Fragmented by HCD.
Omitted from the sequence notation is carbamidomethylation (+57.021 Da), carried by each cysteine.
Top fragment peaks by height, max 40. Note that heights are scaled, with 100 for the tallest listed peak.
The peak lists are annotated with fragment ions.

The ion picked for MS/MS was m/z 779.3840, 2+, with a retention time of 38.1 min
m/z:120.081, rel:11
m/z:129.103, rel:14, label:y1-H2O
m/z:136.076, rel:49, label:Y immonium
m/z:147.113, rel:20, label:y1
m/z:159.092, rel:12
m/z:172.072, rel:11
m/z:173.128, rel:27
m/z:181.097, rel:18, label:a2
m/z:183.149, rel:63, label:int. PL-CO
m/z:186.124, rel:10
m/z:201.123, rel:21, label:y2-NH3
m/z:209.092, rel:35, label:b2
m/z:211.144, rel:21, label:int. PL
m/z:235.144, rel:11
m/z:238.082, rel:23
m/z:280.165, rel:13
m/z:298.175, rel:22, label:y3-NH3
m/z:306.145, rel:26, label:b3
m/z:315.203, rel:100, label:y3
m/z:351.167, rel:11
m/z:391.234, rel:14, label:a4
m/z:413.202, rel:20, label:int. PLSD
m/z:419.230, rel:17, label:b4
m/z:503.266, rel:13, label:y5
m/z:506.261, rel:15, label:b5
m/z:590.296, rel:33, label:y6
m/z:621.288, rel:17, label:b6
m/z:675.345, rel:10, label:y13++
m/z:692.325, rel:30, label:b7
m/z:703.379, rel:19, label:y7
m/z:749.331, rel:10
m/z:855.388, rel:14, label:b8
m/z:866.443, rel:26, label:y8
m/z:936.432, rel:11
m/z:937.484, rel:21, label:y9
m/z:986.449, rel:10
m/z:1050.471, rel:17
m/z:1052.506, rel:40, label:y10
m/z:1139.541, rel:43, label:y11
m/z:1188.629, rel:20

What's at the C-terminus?
That is lysine (K).

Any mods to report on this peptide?
Yes, report cyclisation to pyroglutamate on the N-terminus.

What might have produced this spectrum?
[Gln->pyro-Glu]-QPPLSDAYLSGMPAK [high, 99%]

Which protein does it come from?
Large proline-rich protein BAG6 (BAG6, P46379), residues 1035 to 1049.

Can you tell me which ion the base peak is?
That's y3 at m/z 315.203, in other words the last 3 residues (PAK), charge 1+.